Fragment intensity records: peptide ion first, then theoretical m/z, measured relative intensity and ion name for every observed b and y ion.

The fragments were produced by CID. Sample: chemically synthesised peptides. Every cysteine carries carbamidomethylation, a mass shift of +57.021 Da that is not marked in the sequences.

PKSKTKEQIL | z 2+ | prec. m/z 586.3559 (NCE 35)
226.155 14 b2
245.186 2 y2
313.187 2 b3
400.237 3 b7++
441.282 5 b4
464.267 10 b8++
473.782 1 y8++
520.809 100 b9++
537.830 14 y9++
542.330 6 b5
630.382 2 y5
670.425 6 b6
731.430 8 y6
799.467 3 b7
859.525 6 y7
927.526 5 b8
946.557 25 y8

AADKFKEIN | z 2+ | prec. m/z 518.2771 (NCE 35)
246.145 5 y2
258.108 6 b3
331.187 2 b6++
375.187 3 y3
386.203 9 b4
389.727 12 y6++
395.708 4 b7++
447.240 43 y7++
452.250 100 b8++
482.759 14 y8++
503.282 38 y4
533.272 9 b5
650.351 31 y5
661.367 8 b6
778.446 12 y6
790.409 13 b7
893.473 14 y7
903.493 38 b8

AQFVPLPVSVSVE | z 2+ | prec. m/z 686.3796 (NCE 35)
200.103 1 b2
247.129 2 y2
334.161 8 y3
347.171 20 b3
433.229 2 y4
446.240 46 b4
520.261 49 y5
543.293 2 b5
619.330 3 y6
656.377 73 b6
716.383 80 y7
753.429 2 b7
829.467 3 y8
852.498 63 b8
926.519 100 y9
939.530 4 b9
1025.588 5 y10
1038.598 15 b10
1125.630 4 b11
1224.699 7 b12

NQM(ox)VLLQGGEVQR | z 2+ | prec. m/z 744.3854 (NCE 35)
243.109 7 b2
303.178 15 y2
387.199 4 y7++
390.144 15 b3
402.246 22 y3
443.741 2 y8++
489.213 24 b4
500.283 4 y9++
531.289 15 y4
588.310 19 y5
602.297 23 b5
623.335 4 y11++
645.331 100 y6
687.364 14 y12++
715.381 38 b6
773.390 59 y7
843.439 26 b7
886.474 42 y8
900.461 4 b8
957.482 5 b9
999.558 25 y9
1086.525 9 b10
1098.627 7 y10
1185.593 3 b11
1245.662 4 y11
1313.652 3 b12

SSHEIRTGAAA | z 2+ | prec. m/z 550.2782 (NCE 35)
312.130 5 b3
390.198 1 y5
434.717 2 b8++
441.173 11 b4
463.246 100 y9++
470.236 25 b9++
505.754 48 b10++
506.762 6 y10++
546.299 2 y6
659.383 21 y7
710.358 4 b6
788.426 21 y8
811.406 1 b7
868.427 1 b8
925.485 1 y9
939.464 3 b9

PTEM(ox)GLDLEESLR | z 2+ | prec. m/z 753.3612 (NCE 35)
288.203 4 y2
328.150 9 b3
373.706 4 y6++
375.235 19 y3
475.186 11 b4
504.278 42 y4
532.207 5 b5
589.790 9 y10++
633.320 44 y5
645.291 26 b6
654.311 12 y11++
704.835 7 y12++
746.404 56 y6
760.318 18 b7
861.431 100 y7
873.402 7 b8
974.515 19 y8
1002.445 11 b9
1031.537 75 y9
1131.487 9 b10
1178.572 37 y10
1218.519 2 b11
1307.615 25 y11
1331.604 5 b12
1408.662 7 y12